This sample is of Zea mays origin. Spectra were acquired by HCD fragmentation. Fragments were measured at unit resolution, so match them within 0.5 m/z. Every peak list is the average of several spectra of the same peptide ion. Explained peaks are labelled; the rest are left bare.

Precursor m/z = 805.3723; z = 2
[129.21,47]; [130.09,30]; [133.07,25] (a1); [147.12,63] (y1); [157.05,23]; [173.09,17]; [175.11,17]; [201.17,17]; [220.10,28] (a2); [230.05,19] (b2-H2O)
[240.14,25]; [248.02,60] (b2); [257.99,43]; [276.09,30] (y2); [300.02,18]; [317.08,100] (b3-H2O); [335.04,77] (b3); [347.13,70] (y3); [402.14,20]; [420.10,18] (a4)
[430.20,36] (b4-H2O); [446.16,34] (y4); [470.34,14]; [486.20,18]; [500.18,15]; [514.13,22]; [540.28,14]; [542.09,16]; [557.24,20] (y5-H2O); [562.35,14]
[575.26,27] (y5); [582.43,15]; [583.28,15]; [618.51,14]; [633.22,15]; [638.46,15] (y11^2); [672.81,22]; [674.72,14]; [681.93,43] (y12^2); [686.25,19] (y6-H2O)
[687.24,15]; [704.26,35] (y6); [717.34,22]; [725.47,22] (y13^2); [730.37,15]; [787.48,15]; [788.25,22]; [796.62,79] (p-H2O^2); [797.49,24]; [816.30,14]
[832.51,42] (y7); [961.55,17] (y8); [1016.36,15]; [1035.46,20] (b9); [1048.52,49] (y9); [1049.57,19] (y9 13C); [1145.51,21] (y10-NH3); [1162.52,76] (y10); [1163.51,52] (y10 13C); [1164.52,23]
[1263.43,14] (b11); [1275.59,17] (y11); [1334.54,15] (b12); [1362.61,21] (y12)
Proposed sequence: C[Carbamidomethyl]SSINSEKEEVAEK
Chance of being right: 99%
Molecular formula: C64H108N18O28S
Bond coverage: 13 of 13